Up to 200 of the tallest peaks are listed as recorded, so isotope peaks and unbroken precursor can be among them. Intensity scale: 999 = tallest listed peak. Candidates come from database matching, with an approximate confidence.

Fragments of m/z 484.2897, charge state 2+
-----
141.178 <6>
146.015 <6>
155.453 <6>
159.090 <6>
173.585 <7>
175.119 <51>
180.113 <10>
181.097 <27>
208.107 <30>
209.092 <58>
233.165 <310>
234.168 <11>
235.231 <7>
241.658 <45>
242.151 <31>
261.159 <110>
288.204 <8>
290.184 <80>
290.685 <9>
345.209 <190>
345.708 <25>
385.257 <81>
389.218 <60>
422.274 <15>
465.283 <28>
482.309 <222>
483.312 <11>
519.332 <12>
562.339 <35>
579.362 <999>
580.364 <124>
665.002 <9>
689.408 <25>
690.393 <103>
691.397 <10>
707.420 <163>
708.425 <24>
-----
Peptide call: FLQPPPLR, 0.99
Mods: none; Chemical formula: C47H74N12O10; Mass error: -0.2 ppm; Backbone bonds with an ion: 6 of 7; Protein: Polyadenylate-binding protein-interacting protein 1 (PAIP1, Q9H074); Protein's organism: Homo sapiens; Precursor neutral mass: 966.565 Da; Cleavage: one end was not made by the enzyme
Annotation: 579.36 -> y5; 233.17 -> a2; 482.31 -> y4; 707.42 -> y6; 580.36 -> y5 iso1; 261.16 -> b2; 690.39 -> y6-NH3; 385.26 -> y3; 290.18 -> y5++; 389.22 -> b3; 175.12 -> y1; 241.66 -> y4++; 562.34 -> y5-NH3; 242.15 -> internal-LQ; 465.28 -> y4-NH3; 708.43 -> y6 iso1; 234.17 -> a2 iso1; 483.31 -> y4 iso1; 691.40 -> y6-NH3 iso1; 290.69 -> y5++ iso1; 288.20 -> y2

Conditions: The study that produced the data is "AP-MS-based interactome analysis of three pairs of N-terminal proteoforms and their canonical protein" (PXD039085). The sample was prepared from Homo sapiens. Experimental condition: strain: HEK293T; material: cells (anti-FLAG pull-down from lysate); treatment: bait PAIP1-FLAG canonical (full-length). Digest: trypsin. Note that the data were acquired on Q Exactive HF with HCD fragmentation.